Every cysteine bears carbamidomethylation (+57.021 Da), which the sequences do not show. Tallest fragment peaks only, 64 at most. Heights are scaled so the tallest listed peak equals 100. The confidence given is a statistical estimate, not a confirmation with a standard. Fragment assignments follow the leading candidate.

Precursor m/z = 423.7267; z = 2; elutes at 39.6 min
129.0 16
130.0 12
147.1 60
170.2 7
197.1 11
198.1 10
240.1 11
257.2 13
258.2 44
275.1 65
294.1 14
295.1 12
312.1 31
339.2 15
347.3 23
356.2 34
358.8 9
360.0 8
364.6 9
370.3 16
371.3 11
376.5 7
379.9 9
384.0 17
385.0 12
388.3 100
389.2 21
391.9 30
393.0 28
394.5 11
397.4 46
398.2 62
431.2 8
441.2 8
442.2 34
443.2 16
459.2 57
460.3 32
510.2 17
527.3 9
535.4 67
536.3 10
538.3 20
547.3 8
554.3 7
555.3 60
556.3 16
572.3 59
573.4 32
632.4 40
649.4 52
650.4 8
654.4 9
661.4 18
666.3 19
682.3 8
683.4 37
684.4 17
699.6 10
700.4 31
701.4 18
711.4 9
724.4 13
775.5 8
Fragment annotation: 147.1 y1 +K | 275.1 y2 +Q | 388.3 y3 +L | 775.5 y6 +SNW | 459.2 b4 | 572.3 b5 +L | 700.4 b6 +Q | 257.2 y2-H2O | 370.3 y3-H2O | 441.2 b4-H2O | 554.3 b5-H2O | 682.3 b6-H2O | 431.2 a4 | 389.2 y3 M+1 | 701.4 b6 M+1
Possible peptides: {"ASNWLQK": "65%"}
Observed mass: 845.439 Da

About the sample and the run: Peptides were produced with trypsin as the protease. The instrument in this experiment was LTQ Orbitrap Velos; ions were fragmented by CID. MS2 resolution: low (0.5 m/z tolerance).